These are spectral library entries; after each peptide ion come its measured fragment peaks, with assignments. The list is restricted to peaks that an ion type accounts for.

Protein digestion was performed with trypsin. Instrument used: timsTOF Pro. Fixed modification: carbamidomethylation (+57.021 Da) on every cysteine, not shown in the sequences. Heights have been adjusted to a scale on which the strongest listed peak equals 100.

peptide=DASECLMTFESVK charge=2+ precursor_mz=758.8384
(256.089, 5) [b3-H2O]
(333.209, 3) [y3]
(377.111, 7) [internal SEC]
(385.133, 6) [b4-H2O]
(385.153, 3) [internal ECL-H2O]
(403.143, 5) [b4]
(403.161, 2) [internal ECL]
(448.151, 2) [internal ASEC]
(462.252, 13) [y4]
(490.193, 4) [internal SECL]
(535.181, 3) [a5]
(545.167, 4) [b5-H2O]
(563.175, 8) [b5]
(609.324, 23) [y5]
(622.286, 5) [y10++]
(656.798, 5) [y11-H2O++]
(657.292, 8) [y11-NH3++]
(658.243, 6) [b6-H2O]
(676.257, 9) [b6]
(692.359, 2) [y6-H2O]
(710.371, 58) [y6]
(807.295, 3) [b7]
(841.410, 100) [y7]
(908.344, 7) [b8]
(954.494, 60) [y8]
(1114.524, 66) [y9]
(1243.567, 9) [y10]
(1330.598, 21) [y11]
Probability correct: 99%

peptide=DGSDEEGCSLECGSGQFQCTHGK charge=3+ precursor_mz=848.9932
(260.085, 11) [b3]
(347.100, 6) [internal EGC]
(357.103, 6) [b4-H2O]
(375.114, 13) [b4]
(476.163, 7) [a5]
(486.145, 13) [b5-H2O]
(504.155, 11) [b5]
(531.742, 10) [y9++]
(615.189, 4) [b6-H2O]
(633.199, 10) [b6]
(672.209, 4) [b7-H2O]
(675.272, 6) [y12-NH3++]
(730.328, 6) [y6]
(795.842, 3) [y14-H2O++]
(877.393, 9) [y7]
(937.279, 7) [b9]
(1005.455, 4) [y8]
(1062.479, 7) [y9]
(1366.568, 29) [y12]
(1477.598, 21) [y13-H2O]
(1495.606, 33) [y13]
(1608.683, 17) [y14]
(1695.714, 43) [y15]
(1855.756, 24) [y16]
(1895.746, 9) [y17-NH3]
(1912.767, 100) [y17]
(2024.803, 9) [y18-NH3]
(2041.816, 67) [y18]
(2152.867, 15) [y19-H2O]
(2170.846, 45) [y19]
(2268.856, 9) [y20-NH3]
(2285.889, 35) [y20]
(2372.921, 22) [y21]
(2544.959, 67) [prec]
Probability correct: 99%

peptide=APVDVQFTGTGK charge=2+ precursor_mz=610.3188
(268.165, 12) [b3]
(314.173, 10) [internal VDV]
(362.207, 15) [y4]
(377.183, 10) [internal QFT]
(463.247, 13) [y5]
(539.280, 10) [internal PVDVQ]
(565.801, 12) [y11-H2O++]
(721.353, 10) [y7-NH3]
(738.379, 49) [y7]
(952.473, 62) [y9]
(1034.515, 11) [y10-NH3]
(1051.541, 23) [y10]
(1148.598, 100) [y11]
Probability correct: 99%

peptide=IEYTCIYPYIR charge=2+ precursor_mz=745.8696
(243.129, 3) [b2]
(288.198, 3) [y2]
(375.168, 2) [internal TCI]
(406.200, 3) [b3]
(407.136, 6) [internal YTC-H2O]
(425.150, 7) [internal YTC]
(479.245, 2) [a4]
(492.751, 6) [y7++]
(507.243, 6) [b4]
(537.269, 2) [internal IYPY]
(538.229, 4) [internal YTCI]
(543.274, 2) [y8++]
(548.317, 72) [y4]
(615.806, 7) [y9-H2O++]
(624.807, 5) [y9++]
(649.264, 6) [b5-H2O]
(667.271, 8) [b5]
(694.345, 3) [y5-NH3]
(711.380, 100) [y5]
(780.359, 8) [b6]
(824.463, 47) [y6]
(943.415, 5) [b7]
(984.495, 59) [y7]
(1085.543, 46) [y8]
(1231.593, 12) [y9-NH3]
(1248.608, 33) [y9]
(1377.651, 15) [y10]
Probability correct: 99%